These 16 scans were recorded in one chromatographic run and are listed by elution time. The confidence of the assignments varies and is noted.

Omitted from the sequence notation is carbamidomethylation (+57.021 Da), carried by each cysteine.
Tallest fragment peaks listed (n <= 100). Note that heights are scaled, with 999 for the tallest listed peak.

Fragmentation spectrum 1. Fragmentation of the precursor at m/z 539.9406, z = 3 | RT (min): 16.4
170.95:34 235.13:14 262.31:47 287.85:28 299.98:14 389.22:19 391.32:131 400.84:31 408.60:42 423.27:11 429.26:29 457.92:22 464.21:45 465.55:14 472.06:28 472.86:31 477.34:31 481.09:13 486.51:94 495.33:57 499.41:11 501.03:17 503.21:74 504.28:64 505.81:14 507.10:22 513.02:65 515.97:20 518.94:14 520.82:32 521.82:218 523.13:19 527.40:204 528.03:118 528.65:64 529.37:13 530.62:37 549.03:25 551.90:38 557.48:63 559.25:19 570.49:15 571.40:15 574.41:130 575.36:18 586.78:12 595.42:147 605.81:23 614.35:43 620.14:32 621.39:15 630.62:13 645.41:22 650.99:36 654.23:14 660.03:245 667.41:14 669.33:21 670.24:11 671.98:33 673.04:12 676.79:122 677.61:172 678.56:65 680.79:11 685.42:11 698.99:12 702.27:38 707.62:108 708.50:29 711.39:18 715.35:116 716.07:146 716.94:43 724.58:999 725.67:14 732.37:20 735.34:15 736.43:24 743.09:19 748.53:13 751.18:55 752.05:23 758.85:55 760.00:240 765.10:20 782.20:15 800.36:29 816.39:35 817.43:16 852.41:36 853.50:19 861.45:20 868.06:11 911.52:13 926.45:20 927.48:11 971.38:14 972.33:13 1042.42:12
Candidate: VAEESIKENNLESR
Confidence: 99%
Measured neutral mass: 1616.800 Da
Explained peaks: y2 (262.31); y3 (391.32); b4 (429.26); y8-18^2+ or y4-18 (486.51); y8^2+ (495.33); y9^2+ (551.90); y10^2+ (595.42); y11^2+ (660.03); y6-17 or y12-18^2+ (715.35); y12^2+ (724.58); y6 (732.37); y13^2+ (760.00); y7 (861.45)

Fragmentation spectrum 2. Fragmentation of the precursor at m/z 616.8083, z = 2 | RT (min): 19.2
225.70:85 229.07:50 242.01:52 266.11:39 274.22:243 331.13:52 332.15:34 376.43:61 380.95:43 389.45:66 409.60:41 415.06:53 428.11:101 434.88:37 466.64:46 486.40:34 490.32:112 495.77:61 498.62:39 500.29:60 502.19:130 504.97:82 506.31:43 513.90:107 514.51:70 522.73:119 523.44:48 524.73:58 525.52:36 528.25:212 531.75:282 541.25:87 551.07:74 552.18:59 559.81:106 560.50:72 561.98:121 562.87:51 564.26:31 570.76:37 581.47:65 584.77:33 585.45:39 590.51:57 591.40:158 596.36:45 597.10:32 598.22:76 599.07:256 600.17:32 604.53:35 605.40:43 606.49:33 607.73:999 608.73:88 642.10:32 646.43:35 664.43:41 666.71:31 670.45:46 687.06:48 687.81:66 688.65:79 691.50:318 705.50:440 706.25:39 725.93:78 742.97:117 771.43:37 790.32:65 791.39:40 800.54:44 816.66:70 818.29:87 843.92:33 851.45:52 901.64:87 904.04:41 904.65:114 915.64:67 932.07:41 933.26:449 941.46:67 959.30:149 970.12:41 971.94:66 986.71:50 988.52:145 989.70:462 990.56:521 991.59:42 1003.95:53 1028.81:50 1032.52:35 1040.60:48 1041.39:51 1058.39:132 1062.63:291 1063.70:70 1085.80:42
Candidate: AVEDLNTTDVR
Confidence: 99%
Measured neutral mass: 1231.602 Da
Explained peaks: y2 (274.22); b4 (415.06); y4 (490.32); b5 (528.25); y9^2+ (531.75); y5 (591.40); precursor-18^2+ (607.73); y6 (705.50); y7 (818.29); y8 (933.26); b9-18 (941.46); b9 (959.30); b10-17 (1041.39); b10 (1058.39); y9 (1062.63); y9 isotope (1063.70)

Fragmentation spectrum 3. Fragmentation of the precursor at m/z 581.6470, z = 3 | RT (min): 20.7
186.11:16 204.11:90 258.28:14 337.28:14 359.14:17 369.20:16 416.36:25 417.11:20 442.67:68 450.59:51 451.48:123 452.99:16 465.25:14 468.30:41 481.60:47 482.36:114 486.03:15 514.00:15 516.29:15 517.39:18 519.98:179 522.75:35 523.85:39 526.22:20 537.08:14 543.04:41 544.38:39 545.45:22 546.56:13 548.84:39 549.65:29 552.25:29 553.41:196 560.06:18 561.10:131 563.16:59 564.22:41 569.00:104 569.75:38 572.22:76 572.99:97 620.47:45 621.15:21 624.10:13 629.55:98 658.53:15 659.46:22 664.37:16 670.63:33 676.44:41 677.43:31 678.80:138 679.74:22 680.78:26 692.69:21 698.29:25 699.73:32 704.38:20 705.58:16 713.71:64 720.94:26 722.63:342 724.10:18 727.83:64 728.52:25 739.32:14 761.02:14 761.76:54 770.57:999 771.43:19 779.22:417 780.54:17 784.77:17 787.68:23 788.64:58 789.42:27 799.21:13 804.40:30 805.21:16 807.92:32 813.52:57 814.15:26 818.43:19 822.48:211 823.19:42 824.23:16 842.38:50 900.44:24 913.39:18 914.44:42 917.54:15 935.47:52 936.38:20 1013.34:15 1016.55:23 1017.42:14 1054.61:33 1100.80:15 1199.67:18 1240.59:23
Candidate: VSLSVLKDNQDKPDGK
Confidence: 99%
Measured neutral mass: 1741.919 Da
Explained peaks: y2 (204.11); y4 (416.36); y8^2+ (451.48); b5-18 (468.30); y13^3+ (482.36); y14^3+ (519.98); y5 (544.38); y10^2+ (572.99); y11^2+ (629.55); y6 (659.46); y12^2+ (678.80); y13^2+ (722.63); b14^2+ (770.57); y14^2+ (779.22); y15^2+ (822.48); b8 (842.38); y9 (1016.55); y9 isotope (1017.42)

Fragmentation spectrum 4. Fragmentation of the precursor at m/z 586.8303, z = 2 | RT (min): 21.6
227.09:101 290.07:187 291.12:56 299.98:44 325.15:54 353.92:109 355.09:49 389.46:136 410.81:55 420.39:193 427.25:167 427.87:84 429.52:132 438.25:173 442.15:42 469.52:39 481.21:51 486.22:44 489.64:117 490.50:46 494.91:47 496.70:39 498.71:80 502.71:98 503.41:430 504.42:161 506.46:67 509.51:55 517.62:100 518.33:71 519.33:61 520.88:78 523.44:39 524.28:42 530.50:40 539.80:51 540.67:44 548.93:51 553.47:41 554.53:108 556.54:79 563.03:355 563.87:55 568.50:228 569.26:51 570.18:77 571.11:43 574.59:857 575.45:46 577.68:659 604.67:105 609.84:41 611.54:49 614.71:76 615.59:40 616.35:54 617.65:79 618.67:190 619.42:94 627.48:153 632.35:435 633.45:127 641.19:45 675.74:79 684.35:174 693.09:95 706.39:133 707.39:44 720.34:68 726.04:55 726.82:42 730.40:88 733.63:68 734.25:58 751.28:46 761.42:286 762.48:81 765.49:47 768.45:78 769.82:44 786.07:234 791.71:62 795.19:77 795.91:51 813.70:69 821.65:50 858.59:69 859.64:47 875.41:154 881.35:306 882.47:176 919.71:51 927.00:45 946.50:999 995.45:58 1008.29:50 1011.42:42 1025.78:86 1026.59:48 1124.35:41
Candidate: ILSENEQLVK
Confidence: 98%
Measured neutral mass: 1171.646 Da
Explained peaks: b2 (227.09); precursor-18^2+ (577.68); y5 (616.35); y6 (730.40); y8 (946.50)

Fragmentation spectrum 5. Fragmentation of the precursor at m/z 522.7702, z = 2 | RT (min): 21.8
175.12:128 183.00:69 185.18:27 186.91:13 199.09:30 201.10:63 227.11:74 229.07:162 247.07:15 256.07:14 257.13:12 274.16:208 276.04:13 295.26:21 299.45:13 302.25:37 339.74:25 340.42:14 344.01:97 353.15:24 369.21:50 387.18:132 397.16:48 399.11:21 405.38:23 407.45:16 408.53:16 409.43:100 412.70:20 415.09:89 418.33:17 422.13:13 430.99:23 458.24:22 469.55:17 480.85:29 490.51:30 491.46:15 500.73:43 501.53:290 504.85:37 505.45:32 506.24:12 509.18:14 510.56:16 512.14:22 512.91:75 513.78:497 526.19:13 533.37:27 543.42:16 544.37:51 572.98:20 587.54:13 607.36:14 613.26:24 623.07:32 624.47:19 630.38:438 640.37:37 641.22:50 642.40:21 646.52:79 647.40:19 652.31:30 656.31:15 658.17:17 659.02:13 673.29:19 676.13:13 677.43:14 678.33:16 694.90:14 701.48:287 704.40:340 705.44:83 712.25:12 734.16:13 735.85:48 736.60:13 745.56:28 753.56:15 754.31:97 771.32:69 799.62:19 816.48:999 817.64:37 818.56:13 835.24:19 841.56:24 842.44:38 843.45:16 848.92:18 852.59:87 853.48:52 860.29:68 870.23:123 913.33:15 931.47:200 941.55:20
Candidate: LDDAENLVR
Confidence: 99%
Measured neutral mass: 1043.526 Da
Explained peaks: y1 (175.12); a2 (201.10); b2 (229.07); y2 (274.16); b3 (344.01); y3-18 (369.21); y3 (387.18); b4-18 (397.16); b4 (415.09); y4 (501.53); precursor-18^2+ (513.78); b5 (544.37); y5-17 (613.26); y5 (630.38); b6-18 (640.37); b6-17 (641.22); b6-17 isotope (642.40); y6 (701.48); b7-17 (754.31); b7 (771.32); y7 (816.48); y7 isotope (817.64); a8 (842.44); b8 (870.23); y8 (931.47)

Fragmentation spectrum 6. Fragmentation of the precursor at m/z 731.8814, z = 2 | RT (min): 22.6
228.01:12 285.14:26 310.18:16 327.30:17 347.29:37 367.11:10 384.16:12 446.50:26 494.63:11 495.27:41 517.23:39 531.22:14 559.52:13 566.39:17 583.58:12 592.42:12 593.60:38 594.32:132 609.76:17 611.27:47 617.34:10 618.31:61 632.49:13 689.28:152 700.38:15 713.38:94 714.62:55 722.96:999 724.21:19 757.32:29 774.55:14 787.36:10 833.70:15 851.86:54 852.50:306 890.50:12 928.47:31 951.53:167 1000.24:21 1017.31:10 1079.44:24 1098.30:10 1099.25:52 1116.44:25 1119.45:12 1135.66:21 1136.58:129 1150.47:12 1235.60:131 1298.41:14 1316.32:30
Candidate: QVVGQVYGDAVAEK
Confidence: 99%
Measured neutral mass: 1461.748 Da
Explained peaks: y3 (347.29); b5-17 (495.27); y5 (517.23); b6-17 (594.32); b6 (611.27); y12^2+ (618.31); y7 (689.28); precursor-18^2+ (722.96); b7-17 (757.32); y8 (852.50); b9-18 (928.47); y9 (951.53); b10-17 (1000.24); y10 (1079.44); b11 (1116.44); y11 (1136.58); y12 (1235.60)

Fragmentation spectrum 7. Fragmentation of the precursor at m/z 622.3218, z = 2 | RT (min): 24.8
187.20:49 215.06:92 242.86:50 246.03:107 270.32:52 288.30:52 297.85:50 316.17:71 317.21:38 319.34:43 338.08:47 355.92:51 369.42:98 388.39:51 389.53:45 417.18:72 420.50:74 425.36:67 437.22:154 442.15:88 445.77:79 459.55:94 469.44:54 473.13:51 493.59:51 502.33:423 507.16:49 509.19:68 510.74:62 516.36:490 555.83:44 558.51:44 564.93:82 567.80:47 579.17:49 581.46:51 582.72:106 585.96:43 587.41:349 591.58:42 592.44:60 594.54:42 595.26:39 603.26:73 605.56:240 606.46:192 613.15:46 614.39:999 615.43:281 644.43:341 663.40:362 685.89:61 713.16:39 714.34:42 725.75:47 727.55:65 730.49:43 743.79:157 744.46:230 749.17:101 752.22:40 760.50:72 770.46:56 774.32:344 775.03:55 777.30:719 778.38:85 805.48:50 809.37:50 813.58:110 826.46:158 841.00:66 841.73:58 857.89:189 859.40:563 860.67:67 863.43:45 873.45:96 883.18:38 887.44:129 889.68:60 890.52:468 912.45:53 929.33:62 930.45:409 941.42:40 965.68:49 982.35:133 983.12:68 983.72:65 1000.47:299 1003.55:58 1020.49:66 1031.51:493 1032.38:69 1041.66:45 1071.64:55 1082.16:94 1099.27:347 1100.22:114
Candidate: EVCQPLEAVAK
Confidence: 40%
Measured neutral mass: 1242.629 Da
Explained peaks: y4 (388.39); b5 (614.39); b5 isotope (615.43)

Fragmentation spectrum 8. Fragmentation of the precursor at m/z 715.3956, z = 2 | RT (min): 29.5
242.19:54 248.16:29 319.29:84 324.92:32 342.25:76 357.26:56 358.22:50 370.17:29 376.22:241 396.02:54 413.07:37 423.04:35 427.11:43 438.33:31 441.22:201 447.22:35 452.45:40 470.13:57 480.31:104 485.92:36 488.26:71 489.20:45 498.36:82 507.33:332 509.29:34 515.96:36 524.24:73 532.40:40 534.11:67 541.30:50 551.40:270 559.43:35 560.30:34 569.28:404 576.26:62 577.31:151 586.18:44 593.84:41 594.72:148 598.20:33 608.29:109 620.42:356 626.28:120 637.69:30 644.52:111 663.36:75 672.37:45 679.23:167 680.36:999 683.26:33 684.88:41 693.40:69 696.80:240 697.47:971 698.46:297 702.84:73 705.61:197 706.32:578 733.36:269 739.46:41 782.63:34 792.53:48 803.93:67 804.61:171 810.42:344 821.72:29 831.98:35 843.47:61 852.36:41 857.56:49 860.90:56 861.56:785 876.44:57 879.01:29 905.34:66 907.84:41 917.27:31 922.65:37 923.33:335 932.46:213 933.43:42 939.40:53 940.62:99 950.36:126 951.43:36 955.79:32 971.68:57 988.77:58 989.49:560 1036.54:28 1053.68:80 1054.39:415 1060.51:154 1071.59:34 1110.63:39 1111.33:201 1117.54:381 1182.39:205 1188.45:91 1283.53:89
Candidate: AAVAGAGAGAIIMGATK
Confidence: 99%
Measured neutral mass: 1428.777 Da
Explained peaks: b3 (242.19); y2 (248.16); y3 (319.29); a5 (342.25); b5 (370.17); y4 (376.22); b6 (441.22); a7 (470.13); b7-18 (480.31); b7 (498.36); y5 (507.33); b8-18 (551.40); b8 (569.28); y14^2+ (594.72); b9-18 (608.29); y6 (620.42); b9 (626.28); y15^2+ (644.52); b10-18 (679.23); y16^2+ (680.36); b10 (697.47); b10 isotope (698.46); precursor-18^2+ (706.32); y7 (733.36); b11-18 (792.53); y8 (804.61); b11 (810.42); y9-18 (843.47); y9 (861.56); b12 (923.33); y10 (932.46); y10 isotope (933.43); y11 (989.49); b13-18 (1036.54); b13 (1054.39); y12 (1060.51); b14 (1111.33); y13 (1117.54); b15 (1182.39); y14 (1188.45); b16 (1283.53)

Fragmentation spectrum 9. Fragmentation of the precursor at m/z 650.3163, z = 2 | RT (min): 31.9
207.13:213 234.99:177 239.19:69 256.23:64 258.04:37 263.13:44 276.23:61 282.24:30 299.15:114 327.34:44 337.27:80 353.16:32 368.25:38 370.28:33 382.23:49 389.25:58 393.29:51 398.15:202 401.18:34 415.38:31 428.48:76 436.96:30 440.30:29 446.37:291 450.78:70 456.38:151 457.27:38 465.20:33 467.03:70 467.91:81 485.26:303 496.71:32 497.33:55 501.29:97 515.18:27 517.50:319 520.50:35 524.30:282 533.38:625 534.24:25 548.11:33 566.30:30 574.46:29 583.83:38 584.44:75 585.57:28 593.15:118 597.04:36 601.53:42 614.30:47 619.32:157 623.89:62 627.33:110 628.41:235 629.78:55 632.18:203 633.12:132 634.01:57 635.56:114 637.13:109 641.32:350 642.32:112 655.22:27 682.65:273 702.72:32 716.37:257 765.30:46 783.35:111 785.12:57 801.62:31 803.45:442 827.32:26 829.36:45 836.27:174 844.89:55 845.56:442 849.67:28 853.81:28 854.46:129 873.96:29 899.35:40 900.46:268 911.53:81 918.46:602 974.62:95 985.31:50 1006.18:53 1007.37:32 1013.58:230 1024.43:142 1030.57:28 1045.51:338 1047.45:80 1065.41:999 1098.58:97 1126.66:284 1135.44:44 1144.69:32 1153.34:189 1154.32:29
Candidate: SFFDSAQAGLEK
Confidence: 99%
Measured neutral mass: 1298.618 Da
Explained peaks: a2 (207.13); b2 (234.99); y2 (276.23); b3 (382.23); y3 (389.25); y4 (446.37); b4 (497.33); y5 (517.50); y10^2+ (533.38); b5-18 (566.30); y6-18 or a6 (627.33); y6-17 (628.41); b6-18 (637.13); precursor-18^2+ (641.32); b6 (655.22); y7 (716.37); b7-18 (765.30); b7 (783.35); y8 (803.45); b8-18 (836.27); b8 (854.46); y9-18 (900.46); b9 (911.53); y9 (918.46); b10 (1024.43); y10-18 (1047.45); y10 (1065.41); b11-18 (1135.44); b11 (1153.34); b11 isotope (1154.32)

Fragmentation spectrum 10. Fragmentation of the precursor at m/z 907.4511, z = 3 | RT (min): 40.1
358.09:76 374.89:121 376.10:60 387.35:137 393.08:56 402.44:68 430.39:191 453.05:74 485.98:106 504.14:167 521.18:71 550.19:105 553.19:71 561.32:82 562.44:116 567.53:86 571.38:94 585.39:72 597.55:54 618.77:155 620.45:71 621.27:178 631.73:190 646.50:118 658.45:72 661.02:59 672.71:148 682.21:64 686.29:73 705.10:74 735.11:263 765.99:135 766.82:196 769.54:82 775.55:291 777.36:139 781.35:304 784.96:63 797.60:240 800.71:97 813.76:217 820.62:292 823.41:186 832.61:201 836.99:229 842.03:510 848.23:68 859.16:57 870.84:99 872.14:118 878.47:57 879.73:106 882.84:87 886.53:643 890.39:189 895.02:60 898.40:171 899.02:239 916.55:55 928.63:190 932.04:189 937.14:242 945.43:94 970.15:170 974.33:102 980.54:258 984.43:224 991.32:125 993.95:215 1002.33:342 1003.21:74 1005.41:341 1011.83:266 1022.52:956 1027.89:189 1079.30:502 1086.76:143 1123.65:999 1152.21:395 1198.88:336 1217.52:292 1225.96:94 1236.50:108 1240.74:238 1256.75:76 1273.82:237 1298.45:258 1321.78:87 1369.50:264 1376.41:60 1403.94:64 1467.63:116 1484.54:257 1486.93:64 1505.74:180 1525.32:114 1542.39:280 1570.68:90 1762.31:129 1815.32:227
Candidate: IKNNETLLDENEALTGETDAFLNR
Confidence: 99%
Measured neutral mass: 2719.331 Da
Explained peaks: b4-17 (453.05); b9^2+ (521.18); y10^2+ (562.44); y11^2+ (618.77); y5 (620.45); b6-18 (682.21); y6 (735.11); b16^2+ (878.47); y16^2+ or a8 (898.40); b18-18^2+ (984.43); b18^2+ (993.95); y9-17 (1005.41); y9 (1022.52); b20^2+ (1086.76); y10 (1123.65); y11 (1236.50); b23^2+ (1273.82); b13 (1484.54)

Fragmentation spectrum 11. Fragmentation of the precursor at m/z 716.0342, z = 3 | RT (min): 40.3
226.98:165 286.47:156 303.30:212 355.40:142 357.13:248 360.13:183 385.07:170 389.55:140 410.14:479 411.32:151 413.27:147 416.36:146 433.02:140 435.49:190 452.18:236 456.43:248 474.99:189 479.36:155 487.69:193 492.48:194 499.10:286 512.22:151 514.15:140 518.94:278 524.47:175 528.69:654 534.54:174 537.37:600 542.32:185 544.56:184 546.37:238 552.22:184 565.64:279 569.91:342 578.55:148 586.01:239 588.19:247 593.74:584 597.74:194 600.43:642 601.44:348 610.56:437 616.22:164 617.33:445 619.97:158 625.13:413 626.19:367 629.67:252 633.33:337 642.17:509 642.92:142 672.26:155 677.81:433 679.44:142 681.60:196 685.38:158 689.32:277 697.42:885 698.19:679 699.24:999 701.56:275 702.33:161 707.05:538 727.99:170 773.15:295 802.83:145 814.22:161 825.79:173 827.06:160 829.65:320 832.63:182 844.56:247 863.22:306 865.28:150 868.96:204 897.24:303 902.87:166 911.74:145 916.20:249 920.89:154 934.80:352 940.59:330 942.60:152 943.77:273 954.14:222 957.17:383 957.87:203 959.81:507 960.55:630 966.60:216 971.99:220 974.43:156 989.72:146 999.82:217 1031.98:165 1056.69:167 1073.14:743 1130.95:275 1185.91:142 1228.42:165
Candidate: ILQENFDNVPIALDTANMK
Confidence: 45%
Other possibilities: LLQENFDNVPIALDTANMK (45%)
I/L variants: identical fragment masses.
Measured neutral mass: 2145.081 Da
Explained peaks for the leading candidate: b3 (355.40); y10^2+ or b9^2+ (537.37); b10^2+ (586.01); b11-18^2+ (633.33); b11^2+ (642.17); b12^2+ (677.81); y6 (679.44); y13^2+ (701.56); y8 (863.22); b17^2+ (934.80); y17^2+ (960.55); b8 (974.43)

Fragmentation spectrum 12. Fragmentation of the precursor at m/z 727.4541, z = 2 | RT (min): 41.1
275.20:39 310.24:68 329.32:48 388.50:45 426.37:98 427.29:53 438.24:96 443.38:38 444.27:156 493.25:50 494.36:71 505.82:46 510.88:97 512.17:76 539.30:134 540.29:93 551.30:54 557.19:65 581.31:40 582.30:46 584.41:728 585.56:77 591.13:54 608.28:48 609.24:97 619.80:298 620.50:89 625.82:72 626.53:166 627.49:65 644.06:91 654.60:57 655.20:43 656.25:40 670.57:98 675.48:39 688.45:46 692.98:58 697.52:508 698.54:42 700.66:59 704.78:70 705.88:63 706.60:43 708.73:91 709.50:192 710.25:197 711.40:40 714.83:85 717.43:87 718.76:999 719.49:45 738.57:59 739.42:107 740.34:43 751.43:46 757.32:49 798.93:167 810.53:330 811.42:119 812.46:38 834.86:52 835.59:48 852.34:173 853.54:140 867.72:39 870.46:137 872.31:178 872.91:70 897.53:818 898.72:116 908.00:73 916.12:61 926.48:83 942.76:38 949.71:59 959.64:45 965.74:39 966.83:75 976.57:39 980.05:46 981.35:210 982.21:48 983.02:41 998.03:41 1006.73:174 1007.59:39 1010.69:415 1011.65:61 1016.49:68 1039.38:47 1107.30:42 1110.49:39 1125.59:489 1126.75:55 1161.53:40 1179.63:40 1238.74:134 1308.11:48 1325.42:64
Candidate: NTLDLSIIPVLKK
Confidence: 99%
Measured neutral mass: 1452.894 Da
Explained peaks: y2 (275.20); b4 (444.27); y9^2+ (505.82); b5-18 (539.30); b5 (557.19); y5 (584.41); y5 isotope (585.56); y11^2+ (619.80); y12^2+ (670.57); y6 (697.52); y6 isotope (698.54); precursor-18^2+ (718.76); b7-18 (739.42); b7 (757.32); y7 (810.53); y7 isotope (811.42); b8 (870.46); y8 (897.53); y8 isotope (898.72); y9 (1010.69); y9 isotope (1011.65); y10 (1125.59); y10 isotope (1126.75); b11 (1179.63); y11 (1238.74)

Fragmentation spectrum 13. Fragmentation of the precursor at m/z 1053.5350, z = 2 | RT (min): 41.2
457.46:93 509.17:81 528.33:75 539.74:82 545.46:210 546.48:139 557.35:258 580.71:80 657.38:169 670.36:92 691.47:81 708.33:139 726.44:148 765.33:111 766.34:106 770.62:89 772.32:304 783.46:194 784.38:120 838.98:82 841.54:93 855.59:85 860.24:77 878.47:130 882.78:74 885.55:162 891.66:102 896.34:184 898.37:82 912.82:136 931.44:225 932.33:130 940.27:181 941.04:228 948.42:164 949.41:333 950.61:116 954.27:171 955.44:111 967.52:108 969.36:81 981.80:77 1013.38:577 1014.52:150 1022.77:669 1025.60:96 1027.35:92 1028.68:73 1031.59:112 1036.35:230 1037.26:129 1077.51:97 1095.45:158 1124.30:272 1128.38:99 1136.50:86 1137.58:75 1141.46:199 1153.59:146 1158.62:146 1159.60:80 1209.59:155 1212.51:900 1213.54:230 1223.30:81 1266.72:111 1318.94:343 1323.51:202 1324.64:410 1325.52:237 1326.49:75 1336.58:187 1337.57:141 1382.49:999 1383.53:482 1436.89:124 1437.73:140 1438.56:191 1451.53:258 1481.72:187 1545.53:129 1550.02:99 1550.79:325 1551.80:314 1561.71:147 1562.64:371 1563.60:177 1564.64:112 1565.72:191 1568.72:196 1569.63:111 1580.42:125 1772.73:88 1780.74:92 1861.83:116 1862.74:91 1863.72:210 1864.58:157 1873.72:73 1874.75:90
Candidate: NIVGSAQIDFLCNEPLTSK
Confidence: 90%
Measured neutral mass: 2105.055 Da
Explained peaks: y5-17 (528.33); y5 (545.46); y6-17 (657.38); b7 (670.36); b8 (783.46); b8 isotope (784.38); b9 (898.37); y17^2+ (940.27); y8 (948.42); b10-17 (1028.68); b11 (1158.62); b11 isotope (1159.60); b12 (1318.94); y12 (1436.89); b14 (1561.71)

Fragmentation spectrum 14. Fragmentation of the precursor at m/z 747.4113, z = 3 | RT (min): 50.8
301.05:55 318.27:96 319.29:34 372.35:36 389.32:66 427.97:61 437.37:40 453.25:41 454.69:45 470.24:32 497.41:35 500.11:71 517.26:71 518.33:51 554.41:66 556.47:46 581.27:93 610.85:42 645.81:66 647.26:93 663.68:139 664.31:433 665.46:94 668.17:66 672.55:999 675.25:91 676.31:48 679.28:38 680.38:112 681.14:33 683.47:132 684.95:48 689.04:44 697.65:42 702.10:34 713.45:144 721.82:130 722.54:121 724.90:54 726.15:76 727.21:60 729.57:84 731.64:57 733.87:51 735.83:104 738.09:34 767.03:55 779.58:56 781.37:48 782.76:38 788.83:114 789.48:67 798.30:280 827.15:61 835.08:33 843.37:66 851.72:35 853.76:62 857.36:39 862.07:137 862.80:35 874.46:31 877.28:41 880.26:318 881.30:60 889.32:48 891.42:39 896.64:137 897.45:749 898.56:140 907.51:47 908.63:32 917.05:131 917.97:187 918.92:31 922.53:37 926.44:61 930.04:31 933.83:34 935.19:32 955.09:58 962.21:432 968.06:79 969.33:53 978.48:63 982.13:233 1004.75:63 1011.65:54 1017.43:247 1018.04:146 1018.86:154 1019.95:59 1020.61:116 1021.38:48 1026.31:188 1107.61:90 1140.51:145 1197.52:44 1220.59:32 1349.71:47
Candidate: ISNIQELVPLLEQVM[Oxidation]QANGK
Confidence: 90%
Measured neutral mass: 2239.212 Da
Explained peaks: y3 (318.27); y4 (389.32); y5 (517.26); y6-17 (647.26); y6 (664.31); y6 isotope (665.46); y12^2+ (672.55); b12^2+ (675.25); y13^2+ (721.82); b14^2+ (788.83); b7 (798.30); y8 (891.42); b8 (897.45); b8 isotope (898.56); b17^2+ (962.21); b18^2+ (1018.86); y18^2+ or y9 (1020.61); b10 (1107.61); b11 (1220.59); b12 (1349.71)

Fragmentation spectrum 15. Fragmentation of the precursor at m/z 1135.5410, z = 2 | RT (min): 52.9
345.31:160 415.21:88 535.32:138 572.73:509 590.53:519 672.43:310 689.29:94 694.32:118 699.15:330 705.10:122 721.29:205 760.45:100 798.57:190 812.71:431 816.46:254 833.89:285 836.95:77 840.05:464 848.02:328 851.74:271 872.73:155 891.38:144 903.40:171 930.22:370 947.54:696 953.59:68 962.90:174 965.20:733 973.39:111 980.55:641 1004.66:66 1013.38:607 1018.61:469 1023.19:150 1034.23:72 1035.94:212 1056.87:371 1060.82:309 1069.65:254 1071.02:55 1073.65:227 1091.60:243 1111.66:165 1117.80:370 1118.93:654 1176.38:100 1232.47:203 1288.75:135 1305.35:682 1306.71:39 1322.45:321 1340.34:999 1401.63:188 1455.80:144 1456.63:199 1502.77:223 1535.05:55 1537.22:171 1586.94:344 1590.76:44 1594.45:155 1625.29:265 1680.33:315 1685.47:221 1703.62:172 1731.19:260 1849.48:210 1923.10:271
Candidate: GYDCALTAIEM[Oxidation]VNLINEITN
Confidence: 90%
Measured neutral mass: 2269.067 Da
Explained peaks: y7 (816.46); y8 (930.22); b9 (965.20); y10 (1176.38); y11 (1305.35); b12-18 (1322.45); b12 (1340.34); y14 (1590.76); b15 (1680.33); y15 (1703.62)

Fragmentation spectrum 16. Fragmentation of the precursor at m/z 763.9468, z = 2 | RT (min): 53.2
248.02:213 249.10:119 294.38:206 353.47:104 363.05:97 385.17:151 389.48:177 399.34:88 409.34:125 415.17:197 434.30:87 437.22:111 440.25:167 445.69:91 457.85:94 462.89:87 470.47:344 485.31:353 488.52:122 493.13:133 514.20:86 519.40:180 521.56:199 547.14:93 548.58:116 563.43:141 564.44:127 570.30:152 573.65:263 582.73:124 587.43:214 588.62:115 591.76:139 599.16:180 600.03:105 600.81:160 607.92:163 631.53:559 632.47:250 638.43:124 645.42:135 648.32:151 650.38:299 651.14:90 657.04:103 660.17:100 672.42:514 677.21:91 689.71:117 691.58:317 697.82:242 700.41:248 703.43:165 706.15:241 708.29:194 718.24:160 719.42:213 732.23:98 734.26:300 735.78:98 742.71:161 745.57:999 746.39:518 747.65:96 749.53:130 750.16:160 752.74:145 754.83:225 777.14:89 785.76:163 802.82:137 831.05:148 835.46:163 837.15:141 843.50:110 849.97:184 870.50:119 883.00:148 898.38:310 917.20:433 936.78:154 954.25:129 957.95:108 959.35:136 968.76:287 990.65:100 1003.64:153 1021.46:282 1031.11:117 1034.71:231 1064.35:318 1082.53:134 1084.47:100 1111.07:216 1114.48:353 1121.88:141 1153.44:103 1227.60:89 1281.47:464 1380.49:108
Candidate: ISEDAIILVDVLAR
Confidence: 90%
Measured neutral mass: 1525.879 Da
Explained peaks: y4-18 (440.25); y6 (672.42); precursor-18^2+ (754.83); y8 (898.38); y10 (1082.53); b12 (1281.47)

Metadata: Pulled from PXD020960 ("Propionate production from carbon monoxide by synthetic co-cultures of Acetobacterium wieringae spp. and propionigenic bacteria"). Species listed for the study: Acetobacterium wieringae and Anaerotignum neopropionicum DSM 3847. The study asks how a synthetic co-culture of the carboxydotrophic acetogen Acetobacterium wieringae strain JM and the propionigenic Anaerotignum neopropionicum converts carbon monoxide into propionate. Co-cultures grown on CO with acetate were sampled for proteomics at the acetogenic phase (day 4) and at later propionigenic phases (days 11 and 15); gel lanes were cut into slices and measured separately. Sample details: strain: Acetobacterium wieringae strain JM + Anaerotignum neopropionicum DSM 3847; material: cell pellet; treatment: carbon monoxide with 20 mM acetate; medium: basal medium with 1 mM formate, 0.1 g/L yeast extract, 20 mM acetate, CO/N2/CO2 (50:30:20) headspace; time: day 15; extract: SDS lysate, in-gel trypsin digest; fraction: gel slice 1. The proteins underwent trypsin digestion. MS2 spectra: CID, acquired on LTQ Orbitrap. Fragments were measured at unit resolution, so match them within 0.5 m/z.